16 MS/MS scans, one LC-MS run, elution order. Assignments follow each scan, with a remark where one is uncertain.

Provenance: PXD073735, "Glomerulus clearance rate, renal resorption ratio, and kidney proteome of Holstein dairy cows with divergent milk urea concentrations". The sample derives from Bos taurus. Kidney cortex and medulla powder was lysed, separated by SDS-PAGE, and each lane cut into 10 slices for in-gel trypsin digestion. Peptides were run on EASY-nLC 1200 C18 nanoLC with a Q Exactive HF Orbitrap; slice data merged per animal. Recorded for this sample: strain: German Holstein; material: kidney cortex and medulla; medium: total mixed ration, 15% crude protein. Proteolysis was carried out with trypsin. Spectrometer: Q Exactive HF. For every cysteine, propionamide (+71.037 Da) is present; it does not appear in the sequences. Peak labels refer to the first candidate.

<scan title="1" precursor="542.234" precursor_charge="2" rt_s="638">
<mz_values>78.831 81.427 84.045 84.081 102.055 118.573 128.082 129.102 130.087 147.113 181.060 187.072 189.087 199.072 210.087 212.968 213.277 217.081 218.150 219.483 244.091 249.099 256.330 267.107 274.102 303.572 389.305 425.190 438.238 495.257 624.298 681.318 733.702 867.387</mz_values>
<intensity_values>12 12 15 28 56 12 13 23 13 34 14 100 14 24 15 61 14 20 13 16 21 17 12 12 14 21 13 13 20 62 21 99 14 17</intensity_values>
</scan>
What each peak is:
| m/z | ion |
|---|---|
| 84.045 | imm(E-H2O) |
| 84.081 | imm(K-NH3) |
| 102.055 | a1 |
| 129.102 | y1-H2O |
| 130.087 | y1-NH3 |
| 147.113 | y1 |
| 187.072 | int GE |
| 189.087 | a2 |
| 199.072 | b2-H2O |
| 217.081 | b2 |
| 218.150 | y2 |
| 244.091 | int GEG |
| 274.102 | b3 |
| 425.190 | y9-H2O(2+) |
| 438.238 | y4 |
| 495.257 | y5 |
| 624.298 | y6 |
| 681.318 | y7 |
| 867.387 | y9 |
Leading candidate: ESGEGQ(deam)GGYAK
Conf.: 0.99
Not ruled out: none
PTMs: deamidation on Q6; Source protein: NAD(P) transhydrogenase, mitochondrial (NNT, P11024); Precursor neutral mass: 1082.453 Da

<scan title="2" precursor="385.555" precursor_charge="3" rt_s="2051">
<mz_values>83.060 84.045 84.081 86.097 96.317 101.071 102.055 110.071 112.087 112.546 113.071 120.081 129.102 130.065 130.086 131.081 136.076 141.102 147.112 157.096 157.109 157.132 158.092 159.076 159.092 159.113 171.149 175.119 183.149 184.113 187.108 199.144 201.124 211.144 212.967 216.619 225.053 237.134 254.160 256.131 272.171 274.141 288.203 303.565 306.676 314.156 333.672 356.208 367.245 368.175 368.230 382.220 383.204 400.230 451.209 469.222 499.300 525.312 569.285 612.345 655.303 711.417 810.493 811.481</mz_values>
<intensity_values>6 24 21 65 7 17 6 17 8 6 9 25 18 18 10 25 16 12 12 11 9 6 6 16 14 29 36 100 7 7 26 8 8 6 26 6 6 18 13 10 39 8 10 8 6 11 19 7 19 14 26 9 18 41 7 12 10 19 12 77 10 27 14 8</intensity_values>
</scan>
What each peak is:
| m/z | ion |
|---|---|
| 86.097 | imm(L/I) |
| 112.087 | imm(R-NH3) |
| 131.081 | a2 |
| 157.109 | y1-H2O |
| 158.092 | y1-NH3 |
| 159.076 | b2 |
| 175.119 | y1 |
| 254.160 | y5-H2O(2+) |
| 274.141 | int SSV |
| 288.203 | y2 |
| 306.676 | y6(2+) |
| 356.208 | y7(2+) |
| 367.245 | y3-H2O |
| 368.230 | y3-NH3 |
| 525.312 | y5 |
| 612.345 | y6 |
| 711.417 | y7 |
| 810.493 | y8 |
Leading candidate: ASSVVVSGT(-h2o)PIR
Conf.: 0.80
Not ruled out: something else - 0.20
Precursor neutral mass: 1153.643 Da

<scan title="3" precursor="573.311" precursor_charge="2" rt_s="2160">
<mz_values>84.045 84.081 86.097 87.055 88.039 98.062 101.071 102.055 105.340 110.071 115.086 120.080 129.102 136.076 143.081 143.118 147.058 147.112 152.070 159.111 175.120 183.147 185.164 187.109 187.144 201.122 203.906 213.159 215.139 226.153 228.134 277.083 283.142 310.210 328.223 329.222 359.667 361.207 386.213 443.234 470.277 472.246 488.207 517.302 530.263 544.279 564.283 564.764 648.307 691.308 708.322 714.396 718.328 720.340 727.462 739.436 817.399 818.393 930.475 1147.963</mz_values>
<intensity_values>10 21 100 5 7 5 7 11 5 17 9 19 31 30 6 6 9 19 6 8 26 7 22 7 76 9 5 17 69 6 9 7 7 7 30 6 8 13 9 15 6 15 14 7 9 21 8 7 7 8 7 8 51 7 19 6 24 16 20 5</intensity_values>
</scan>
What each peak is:
| m/z | ion |
|---|---|
| 86.097 | imm(L/I) |
| 175.120 | y1 |
| 185.164 | int LV-CO |
| 187.144 | a2 |
| 213.159 | int LV |
| 215.139 | b2 |
| 310.210 | b3-H2O |
| 328.223 | b3 |
| 359.667 | y7(2+) |
| 386.213 | y4 |
| 443.234 | y5 |
| 544.279 | y6 |
| 718.328 | y7 |
| 817.399 | y8 |
| 930.475 | y9 |
Leading candidate: TILVCTGPGGR selected as M+1
Conf.: 0.99
Not ruled out: none
PTMs: only the fixed ones; Source protein: long-chain-fatty-acid--CoA ligase (SLC27A5, A6QM10); Precursor neutral mass: 1144.607 Da (M+1 peak)

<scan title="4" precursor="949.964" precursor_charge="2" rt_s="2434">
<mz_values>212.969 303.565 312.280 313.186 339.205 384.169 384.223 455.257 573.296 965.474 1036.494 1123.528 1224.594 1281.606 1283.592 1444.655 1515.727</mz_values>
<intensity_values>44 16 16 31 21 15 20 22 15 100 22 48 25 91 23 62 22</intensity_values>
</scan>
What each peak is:
| m/z | ion |
|---|---|
| 313.186 | b3 |
| 384.223 | b4 |
| 455.257 | b5 |
| 965.474 | y9 |
| 1036.494 | y10 |
| 1123.528 | y11 |
| 1224.594 | y12 |
| 1281.606 | y13 |
| 1444.655 | y14 |
| 1515.727 | y15 |
Leading candidate: ALQAAYGTSAPSM(diox)TSAALR
Conf.: 0.35
Not ruled out: something else - 0.65
Precursor neutral mass: 1897.913 Da

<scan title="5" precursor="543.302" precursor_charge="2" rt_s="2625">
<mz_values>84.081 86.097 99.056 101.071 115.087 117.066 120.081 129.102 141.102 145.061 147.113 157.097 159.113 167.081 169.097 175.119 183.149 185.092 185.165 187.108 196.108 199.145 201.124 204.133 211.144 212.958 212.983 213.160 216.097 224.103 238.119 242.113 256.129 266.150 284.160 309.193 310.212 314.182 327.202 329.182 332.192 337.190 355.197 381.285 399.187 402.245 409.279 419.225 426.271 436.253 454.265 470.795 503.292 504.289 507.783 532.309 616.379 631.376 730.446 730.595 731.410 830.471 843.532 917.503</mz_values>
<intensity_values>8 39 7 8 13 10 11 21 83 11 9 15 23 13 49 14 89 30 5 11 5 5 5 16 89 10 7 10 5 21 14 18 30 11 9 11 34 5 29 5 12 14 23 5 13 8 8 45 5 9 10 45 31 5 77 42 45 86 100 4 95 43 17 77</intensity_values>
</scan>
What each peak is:
| m/z | ion |
|---|---|
| 86.097 | imm(L/I) |
| 141.102 | a2 |
| 169.097 | b2 |
| 175.119 | y1 |
| 238.119 | b3-H2O |
| 256.129 | b3 |
| 266.150 | int PSV-H2O |
| 284.160 | int PSV |
| 327.202 | a4 |
| 329.182 | int ITN |
| 337.190 | b4-H2O |
| 355.197 | b4 |
| 399.187 | int PSVD |
| 402.245 | y3 |
| 503.292 | y4 |
| 507.783 | y9(2+) |
| 616.379 | y5 |
| 731.410 | y6 |
| 830.471 | y7 |
| 917.503 | y8 |
Leading candidate: APSVDITNIR
Conf.: 0.99
Not ruled out: none
PTMs: none; Source protein: Transketolase (TKT, Q6B855); Precursor neutral mass: 1084.589 Da

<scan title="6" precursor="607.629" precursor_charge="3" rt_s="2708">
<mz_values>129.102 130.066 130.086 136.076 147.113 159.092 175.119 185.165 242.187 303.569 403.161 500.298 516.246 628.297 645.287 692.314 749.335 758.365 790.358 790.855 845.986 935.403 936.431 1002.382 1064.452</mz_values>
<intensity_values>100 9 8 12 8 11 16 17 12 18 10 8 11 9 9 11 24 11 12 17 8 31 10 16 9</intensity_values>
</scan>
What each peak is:
| m/z | ion |
|---|---|
| 159.092 | imm(W) |
| 175.119 | y1 |
| 242.187 | b2 |
| 516.246 | int PGTM(ox)I |
| 692.314 | y5 |
| 749.335 | y6 |
| 790.358 | y13(2+) |
| 790.855 | y13(2+) 13C |
| 935.403 | y7 |
| 1064.452 | y8 |
Leading candidate: LKPGTM(ox)IEWGNNW(diox)AR
Conf.: 0.25
Not ruled out: LKP(ox)GTMIEWGNNW(diox)AR - 0.10; something else - 0.65
The peaks do not settle the modification site.
Precursor neutral mass: 1819.865 Da

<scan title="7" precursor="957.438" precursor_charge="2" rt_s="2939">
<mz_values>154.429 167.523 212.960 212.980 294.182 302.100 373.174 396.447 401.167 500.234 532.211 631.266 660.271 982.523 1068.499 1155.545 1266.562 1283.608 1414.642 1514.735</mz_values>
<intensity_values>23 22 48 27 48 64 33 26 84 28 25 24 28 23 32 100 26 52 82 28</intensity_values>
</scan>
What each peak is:
| m/z | ion |
|---|---|
| 294.182 | y2 |
| 302.100 | int N(deam)GE |
| 373.174 | a4 |
| 401.167 | b4 |
| 500.234 | b5 |
| 631.266 | b6 |
| 1068.499 | y9 |
| 1155.545 | y10 |
| 1266.562 | y11-NH3 |
| 1283.608 | y11 |
| 1414.642 | y12 |
Leading candidate: VN(deam)GEVMQSSNTNQMVFK
Conf.: 0.85
Not ruled out: something else - 0.15
PTMs: deamidation on N2; Source protein: Oxaloacetate tautomerase FAHD2A, mitochondrial (FAHD2A, F1MLX0); Precursor neutral mass: 1912.861 Da

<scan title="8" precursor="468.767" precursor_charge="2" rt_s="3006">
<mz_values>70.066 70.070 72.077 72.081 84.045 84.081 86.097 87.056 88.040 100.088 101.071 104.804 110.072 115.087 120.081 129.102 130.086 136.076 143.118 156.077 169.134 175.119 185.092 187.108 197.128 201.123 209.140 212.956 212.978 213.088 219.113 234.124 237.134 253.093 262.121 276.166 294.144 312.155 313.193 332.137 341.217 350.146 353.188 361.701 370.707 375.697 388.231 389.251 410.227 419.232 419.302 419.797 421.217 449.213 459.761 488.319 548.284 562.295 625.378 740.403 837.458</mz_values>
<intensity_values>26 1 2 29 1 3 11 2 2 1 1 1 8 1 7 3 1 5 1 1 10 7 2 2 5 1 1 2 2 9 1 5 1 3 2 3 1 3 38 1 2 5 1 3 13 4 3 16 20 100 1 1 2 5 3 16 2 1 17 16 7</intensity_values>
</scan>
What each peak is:
| m/z | ion |
|---|---|
| 70.066 | imm(P) |
| 72.081 | imm(V) |
| 86.097 | imm(L/I) |
| 88.040 | imm(D) |
| 110.072 | imm(H) |
| 169.134 | a2 |
| 175.119 | y1 |
| 185.092 | int PD-CO |
| 197.128 | b2 |
| 209.140 | int HV-CO |
| 213.088 | int PD |
| 237.134 | int HV |
| 253.093 | int DH |
| 276.166 | y2 |
| 294.144 | b3-H2O |
| 312.155 | b3 |
| 313.193 | y5(2+) |
| 350.146 | int PDH |
| 361.701 | y6-H2O(2+) |
| 370.707 | y6(2+) |
| 389.251 | y3 |
| 410.227 | y7-H2O(2+) |
| 419.232 | y7(2+) |
| 421.217 | a4 |
| 449.213 | b4 |
| 459.761 | precursor-H2O(2+) |
| 488.319 | y4 |
| 548.284 | b5 |
| 562.295 | int PDHVI |
| 625.378 | y5 |
| 740.403 | y6 |
| 837.458 | y7 |
Leading candidate: VPDHVITR
Conf.: 0.99
Not ruled out: none
PTMs: none; Source protein: Adenylate kinase 4, mitochondrial (AK4, Q0VCP1); Precursor neutral mass: 935.519 Da

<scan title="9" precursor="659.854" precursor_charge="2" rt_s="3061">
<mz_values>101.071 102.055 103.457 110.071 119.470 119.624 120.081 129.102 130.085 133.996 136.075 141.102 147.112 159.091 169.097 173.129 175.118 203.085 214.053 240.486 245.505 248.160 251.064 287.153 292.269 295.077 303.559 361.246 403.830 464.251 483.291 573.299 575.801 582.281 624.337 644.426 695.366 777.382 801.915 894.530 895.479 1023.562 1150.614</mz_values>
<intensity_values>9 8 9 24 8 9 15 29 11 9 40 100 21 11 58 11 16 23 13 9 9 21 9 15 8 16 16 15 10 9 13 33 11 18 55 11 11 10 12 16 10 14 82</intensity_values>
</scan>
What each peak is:
| m/z | ion |
|---|---|
| 120.081 | imm(F) |
| 129.102 | y1-H2O |
| 130.085 | y1-NH3 |
| 141.102 | a2 |
| 147.112 | y1 |
| 169.097 | b2 |
| 575.801 | y11(2+) |
| 582.281 | y5 |
| 624.337 | b7 |
| 695.366 | y6 |
| 895.479 | y8 |
| 1150.614 | y11 |
Leading candidate: APPGTSLISFSNK
Conf.: 0.75
Not ruled out: something else - 0.25
Precursor neutral mass: 1317.693 Da

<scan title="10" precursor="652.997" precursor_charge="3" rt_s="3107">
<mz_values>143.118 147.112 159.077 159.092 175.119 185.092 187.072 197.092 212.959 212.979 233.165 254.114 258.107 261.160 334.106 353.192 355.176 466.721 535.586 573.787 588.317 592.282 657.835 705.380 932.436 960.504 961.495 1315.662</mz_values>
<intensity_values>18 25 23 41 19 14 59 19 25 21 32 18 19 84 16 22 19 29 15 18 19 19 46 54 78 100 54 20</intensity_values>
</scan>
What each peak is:
| m/z | ion |
|---|---|
| 159.077 | a2 |
| 159.092 | imm(W) |
| 175.119 | y1 |
| 185.092 | int SP |
| 187.072 | b2 |
| 258.107 | b3 |
| 353.192 | y6(2+) |
| 355.176 | int PAW |
| 573.787 | y10(2+) |
| 657.835 | y12(2+) |
| 705.380 | y6 |
| 960.504 | y9 |
Leading candidate: DAASSPIPAWPSAPPHQAR selected as M+1
Conf.: 0.90
Not ruled out: none
PTMs: none; Source protein: Distal membrane-arm assembly complex protein 2 (DMAC2, A6QNS9); Precursor neutral mass: 1955.969 Da (M+1 peak)

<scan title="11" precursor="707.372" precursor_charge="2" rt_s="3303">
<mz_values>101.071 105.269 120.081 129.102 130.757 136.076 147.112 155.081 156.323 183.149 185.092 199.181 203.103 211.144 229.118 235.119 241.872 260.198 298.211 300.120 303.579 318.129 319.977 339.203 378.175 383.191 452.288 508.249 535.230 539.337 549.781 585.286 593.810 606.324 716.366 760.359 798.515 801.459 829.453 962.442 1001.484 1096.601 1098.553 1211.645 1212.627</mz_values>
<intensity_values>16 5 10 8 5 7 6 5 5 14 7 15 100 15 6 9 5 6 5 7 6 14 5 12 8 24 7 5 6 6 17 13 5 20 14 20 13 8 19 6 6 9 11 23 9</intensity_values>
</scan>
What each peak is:
| m/z | ion |
|---|---|
| 101.071 | imm(Q) |
| 155.081 | int PG |
| 183.149 | a2 |
| 185.092 | y2-H2O |
| 203.103 | y2 |
| 211.144 | b2 |
| 229.118 | int LD |
| 235.119 | int PH |
| 300.120 | y3-H2O |
| 318.129 | y3 |
| 339.203 | int PLQ |
| 378.175 | int PHE(me) |
| 383.191 | int PGLD |
| 452.288 | b4 |
| 585.286 | y6 |
| 606.324 | b11(2+) |
| 801.459 | a7 |
| 829.453 | b7 |
| 1096.601 | b10 |
| 1211.645 | b11 |
Leading candidate: IPLQPHE(me)PGLDPS
Conf.: 0.40
Not ruled out: something else - 0.60
Precursor neutral mass: 1412.729 Da

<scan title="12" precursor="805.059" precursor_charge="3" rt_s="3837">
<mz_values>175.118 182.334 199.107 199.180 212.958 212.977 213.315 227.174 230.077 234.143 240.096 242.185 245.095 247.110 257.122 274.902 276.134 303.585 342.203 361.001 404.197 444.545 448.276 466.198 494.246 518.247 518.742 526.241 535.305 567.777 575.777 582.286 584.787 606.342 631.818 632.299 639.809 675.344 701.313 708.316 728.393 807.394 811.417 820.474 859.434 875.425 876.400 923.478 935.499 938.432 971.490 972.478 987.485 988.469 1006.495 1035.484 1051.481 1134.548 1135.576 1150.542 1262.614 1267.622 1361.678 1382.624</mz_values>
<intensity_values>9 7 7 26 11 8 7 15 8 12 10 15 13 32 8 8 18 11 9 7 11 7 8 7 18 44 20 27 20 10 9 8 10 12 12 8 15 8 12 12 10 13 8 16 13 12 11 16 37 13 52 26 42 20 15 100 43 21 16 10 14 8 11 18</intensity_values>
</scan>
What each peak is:
| m/z | ion |
|---|---|
| 175.118 | y1 |
| 859.434 | b8-NH3 |
| 988.469 | y7 |
Leading candidate: DPNAPKRPPSAFFLFCSEYR
Conf.: 0.15
Not ruled out: IEQIQCYNAKDRLAQSDM(ox)AK selected as M+1 - 0.15; something else - 0.70
The evidence is split between these peptides.
Precursor neutral mass: 2412.155 Da

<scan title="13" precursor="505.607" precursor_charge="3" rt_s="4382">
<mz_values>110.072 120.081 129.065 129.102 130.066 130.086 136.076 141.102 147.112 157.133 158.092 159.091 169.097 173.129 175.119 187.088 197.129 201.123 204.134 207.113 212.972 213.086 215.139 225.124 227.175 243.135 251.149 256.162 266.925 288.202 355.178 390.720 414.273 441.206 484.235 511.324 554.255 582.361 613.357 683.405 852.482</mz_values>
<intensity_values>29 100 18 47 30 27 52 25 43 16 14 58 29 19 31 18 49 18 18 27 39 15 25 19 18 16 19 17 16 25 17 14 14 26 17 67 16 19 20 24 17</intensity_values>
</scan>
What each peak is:
| m/z | ion |
|---|---|
| 120.081 | imm(F) |
| 129.102 | y1-H2O |
| 130.086 | y1-NH3 |
| 147.112 | y1 |
| 159.091 | imm(W) |
| 215.139 | a2 |
| 225.124 | b2-H2O |
| 243.135 | b2 |
| 256.162 | y5(2+) |
| 355.178 | int PAW |
| 414.273 | y4 |
| 511.324 | y5 |
| 582.361 | y6 |
| 683.405 | y7 |
Leading candidate: EISFPAWTAPPGIK selected as M+1
Conf.: 0.90
Not ruled out: none
PTMs: none; Precursor neutral mass: 1513.799 Da (M+1 peak)

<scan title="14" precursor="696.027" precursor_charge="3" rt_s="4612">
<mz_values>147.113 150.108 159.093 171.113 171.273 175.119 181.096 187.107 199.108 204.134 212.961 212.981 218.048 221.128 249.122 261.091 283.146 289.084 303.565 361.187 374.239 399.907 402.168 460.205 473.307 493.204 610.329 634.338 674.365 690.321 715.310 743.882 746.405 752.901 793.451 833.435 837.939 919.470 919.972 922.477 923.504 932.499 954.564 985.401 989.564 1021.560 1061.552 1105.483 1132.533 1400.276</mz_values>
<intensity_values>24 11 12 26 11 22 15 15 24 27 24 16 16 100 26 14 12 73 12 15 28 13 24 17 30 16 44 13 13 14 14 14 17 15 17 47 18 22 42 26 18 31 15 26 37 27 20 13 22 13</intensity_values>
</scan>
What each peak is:
| m/z | ion |
|---|---|
| 147.113 | y1 |
| 187.107 | y2-NH3 |
| 204.134 | y2 |
| 221.128 | a2 |
| 249.122 | b2 |
| 374.239 | y4 |
| 473.307 | y5 |
| 493.204 | b8(2+) |
| 743.882 | y14-H2O(2+) |
| 837.939 | y16(2+) |
| 919.470 | y17(2+) |
| 919.972 | y17(2+) 13C |
| 985.401 | b8 |
Leading candidate: TFYGLHEDFPSVVVVGLGK plus a sodium ion in place of a proton (+21.982 Da), site not determined
Conf.: 0.40
Not ruled out: something else - 0.60
Precursor neutral mass: 2085.059 Da

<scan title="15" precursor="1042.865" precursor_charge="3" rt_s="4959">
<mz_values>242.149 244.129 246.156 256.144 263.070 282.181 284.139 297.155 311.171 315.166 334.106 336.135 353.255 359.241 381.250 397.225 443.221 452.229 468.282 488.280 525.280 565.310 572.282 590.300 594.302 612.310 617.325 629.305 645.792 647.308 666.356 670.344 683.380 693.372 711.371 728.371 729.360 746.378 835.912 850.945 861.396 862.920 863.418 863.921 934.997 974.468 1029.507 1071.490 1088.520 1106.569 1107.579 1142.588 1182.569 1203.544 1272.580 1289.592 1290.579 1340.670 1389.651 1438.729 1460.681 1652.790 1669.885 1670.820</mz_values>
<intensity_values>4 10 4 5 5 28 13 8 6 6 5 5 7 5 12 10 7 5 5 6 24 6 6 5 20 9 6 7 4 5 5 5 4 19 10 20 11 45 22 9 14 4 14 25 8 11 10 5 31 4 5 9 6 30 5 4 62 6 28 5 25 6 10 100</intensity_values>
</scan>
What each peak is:
| m/z | ion |
|---|---|
| 242.149 | int LQ |
| 244.129 | b3 |
| 246.156 | y2 |
| 256.144 | int PW-CO |
| 282.181 | int PIA |
| 284.139 | int PW |
| 297.155 | b4-H2O |
| 315.166 | b4 |
| 359.241 | y3 |
| 381.250 | int VPIA |
| 397.225 | int PWL |
| 443.221 | b5 |
| 468.282 | int PIAVS |
| 488.280 | y4 |
| 525.280 | int PWLQ |
| 572.282 | b6-H2O |
| 590.300 | b6 |
| 612.310 | int PWLQS |
| 617.325 | y5 |
| 629.305 | b7-H2O |
| 645.792 | y11(2+) |
| 647.308 | b7 |
| 728.371 | b8-H2O |
| 729.360 | b8-NH3 |
| 746.378 | b8 |
| 835.912 | y15(2+) |
| 861.396 | y7 |
| 974.468 | y8 |
| 1029.507 | b10 |
| 1071.490 | y9-NH3 |
| 1088.520 | y9 |
| 1142.588 | b11 |
| 1182.569 | y21-NH3(2+) |
| 1203.544 | y10 |
| 1272.580 | y11-H2O |
| 1290.579 | y11 |
| 1340.670 | b13-NH3 |
| 1389.651 | y12 |
| 1438.729 | b14-H2O |
| 1460.681 | y13 |
| 1652.790 | y15-H2O |
| 1670.820 | y15 |
Leading candidate: TAAAQFGVPWLQSVPIAVSN(deam)NIDEEELAR
Conf.: 0.98
Not ruled out: none
PTMs: deamidation on N20; Precursor neutral mass: 3125.573 Da

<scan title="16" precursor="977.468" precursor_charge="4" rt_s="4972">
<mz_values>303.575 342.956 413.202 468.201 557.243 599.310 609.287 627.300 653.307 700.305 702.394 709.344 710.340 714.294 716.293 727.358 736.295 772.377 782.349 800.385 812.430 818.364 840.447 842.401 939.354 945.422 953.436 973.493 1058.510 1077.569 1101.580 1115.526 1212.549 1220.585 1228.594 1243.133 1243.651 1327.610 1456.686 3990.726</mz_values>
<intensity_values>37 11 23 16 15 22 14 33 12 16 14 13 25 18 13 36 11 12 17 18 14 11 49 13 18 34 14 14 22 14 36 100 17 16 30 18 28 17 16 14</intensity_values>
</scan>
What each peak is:
| m/z | ion |
|---|---|
| 413.202 | int PSVE |
| 468.201 | b4-NH3 |
| 627.300 | int PSVEVD |
| 653.307 | y5 |
| 709.344 | b6-H2O |
| 710.340 | b6-NH3 |
| 727.358 | b6 |
| 782.349 | y6 |
| 840.447 | b7 |
| 945.422 | y7 |
| 1058.510 | y8 |
| 1115.526 | y9 |
| 1220.585 | y23(2+) |
| 1228.594 | y10 |
| 1327.610 | y25(2+) |
Leading candidate: QIQDLEIPSVEVDPCGDAQAAAEGAVLGLYEYDDLK selected as M+1
Conf.: 0.80
Not ruled out: QIQDLEIPSVEVDPCGDAQ(deam)AAAEGAVLGLYEYDDLK - 0.10
A deamidated peptide is hard to tell from a heavier isotope of the unmodified one.
Source protein: Cytosol aminopeptidase (LAP3, P00727); Precursor neutral mass: 3905.843 Da (M+1 peak)